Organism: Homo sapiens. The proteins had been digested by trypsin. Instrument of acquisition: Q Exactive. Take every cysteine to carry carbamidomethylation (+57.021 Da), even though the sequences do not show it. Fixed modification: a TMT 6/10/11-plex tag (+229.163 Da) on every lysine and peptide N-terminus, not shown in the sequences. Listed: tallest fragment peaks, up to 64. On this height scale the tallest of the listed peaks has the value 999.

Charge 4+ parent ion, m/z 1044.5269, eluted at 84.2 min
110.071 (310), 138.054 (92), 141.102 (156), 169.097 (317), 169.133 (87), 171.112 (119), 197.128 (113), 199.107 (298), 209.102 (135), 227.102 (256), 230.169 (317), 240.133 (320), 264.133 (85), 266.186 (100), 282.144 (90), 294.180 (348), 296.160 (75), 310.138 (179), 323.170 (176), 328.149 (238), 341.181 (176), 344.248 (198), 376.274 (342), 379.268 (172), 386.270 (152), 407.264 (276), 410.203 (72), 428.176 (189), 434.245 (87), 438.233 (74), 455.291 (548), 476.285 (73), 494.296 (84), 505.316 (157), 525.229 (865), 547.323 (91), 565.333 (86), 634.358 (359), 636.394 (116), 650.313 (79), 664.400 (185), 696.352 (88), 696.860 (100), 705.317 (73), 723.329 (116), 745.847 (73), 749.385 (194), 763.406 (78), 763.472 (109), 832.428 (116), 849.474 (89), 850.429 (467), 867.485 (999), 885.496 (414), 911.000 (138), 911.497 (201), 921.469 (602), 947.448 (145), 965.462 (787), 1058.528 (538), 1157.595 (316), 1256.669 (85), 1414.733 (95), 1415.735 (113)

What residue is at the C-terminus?
Lysine (K)

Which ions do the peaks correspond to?
867.485 is b6-H3PO4 | 525.229 is int(PPSQD) | 965.462 is b6 | 921.469 is y6 | 455.291 is b2-H3PO4 | 1058.528 is y7 | 850.429 is b5 | 634.358 is y3 | 294.180 is int(PPV) | 376.274 is y1 | 240.133 is int(PAA) | 230.169 is whole tag | 169.097 is int(PA) | 1157.595 is y8 | 110.071 is imm(H) | 199.107 is int(PT) | 407.264 is int(PPVI) | 227.102 is int(PE) | 328.149 is int(TPE) | 911.497 is y15²⁺ isotope | 749.385 is y4 | 428.176 is int(PSQD) | 310.138 is int(DPP) | 341.181 is int(TPAA) | 505.316 is y2 | 141.102 is int(PA-CO) | 386.270 is b1 | 947.448 is b6-H2O | 911.000 is y15²⁺ | 209.102 is int(HA) | 171.112 is int(AV) | 832.428 is b5-H2O | 1415.735 is y11 isotope | 197.128 is int(PV) | 696.860 is b11-H3PO4²⁺ isotope | 1414.733 is y11 | 282.144 is int(PPS) | 696.352 is b11-H3PO4²⁺ | 434.245 is b6-H3PO4²⁺ | 169.133 is int(PV-CO) | 565.333 is int(PPVISA) | 1256.669 is y9 | 264.133 is int(PPS-H2O) | 494.296 is int(PPVIS) | 763.406 is b4 | 296.160 is int(PTP) | 438.233 is int(PTPAA) | 410.203 is int(PPSQ)

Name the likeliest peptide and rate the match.
RS[Phospho]PLSDPPSQDPTPAATPETPPVISAVVHATDEEK
Assignment confidence: almost certain, 98%